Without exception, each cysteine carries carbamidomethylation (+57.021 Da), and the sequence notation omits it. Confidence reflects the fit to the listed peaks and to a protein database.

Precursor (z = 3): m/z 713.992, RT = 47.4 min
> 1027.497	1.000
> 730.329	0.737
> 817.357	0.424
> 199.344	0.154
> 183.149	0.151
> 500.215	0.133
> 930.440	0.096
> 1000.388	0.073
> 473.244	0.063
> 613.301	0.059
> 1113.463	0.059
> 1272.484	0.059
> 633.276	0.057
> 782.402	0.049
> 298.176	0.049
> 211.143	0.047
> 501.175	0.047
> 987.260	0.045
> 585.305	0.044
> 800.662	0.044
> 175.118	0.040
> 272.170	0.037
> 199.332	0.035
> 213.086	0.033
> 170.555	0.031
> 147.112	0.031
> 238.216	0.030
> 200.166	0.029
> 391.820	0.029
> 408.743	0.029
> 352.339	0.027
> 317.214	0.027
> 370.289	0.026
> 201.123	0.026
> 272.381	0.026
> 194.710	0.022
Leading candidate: AGPDCPPTGM(ox)IPLSPCSNPR (99%)
Elemental formula: C88H142N26O30S3
Backbone bonds with an ion: 10 of 19
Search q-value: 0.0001
Neutral mass: 2138.954 Da
Residues the ladder does not order: A1-C5, P6-M10, S17-N18
Peak assignments: {"175.118": "y1", "272.170": "y2", "473.244": "y4", "633.276": "y5", "730.329": "y6", "817.357": "y7", "930.440": "y8", "1027.497": "y9", "501.175": "b5", "1000.388": "b10", "1113.463": "b11", "183.149": "int. IP-CO", "201.123": "int. LS", "211.143": "int. IP", "213.086": "int. PD", "298.176": "int. PLS", "500.215": "int. PPTGM(ox)", "613.301": "int. PPTGM(ox)I"}

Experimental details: Species: Schistosoma mansoni. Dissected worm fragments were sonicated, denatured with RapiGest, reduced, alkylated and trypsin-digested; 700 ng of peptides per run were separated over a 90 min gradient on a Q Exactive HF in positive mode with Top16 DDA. Conditions of this sample: material: esophageal fragment of adult worm; time: adult, 45 days after mouse infection. The peptides result from digestion with trypsin. The instrument was Q Exactive HF.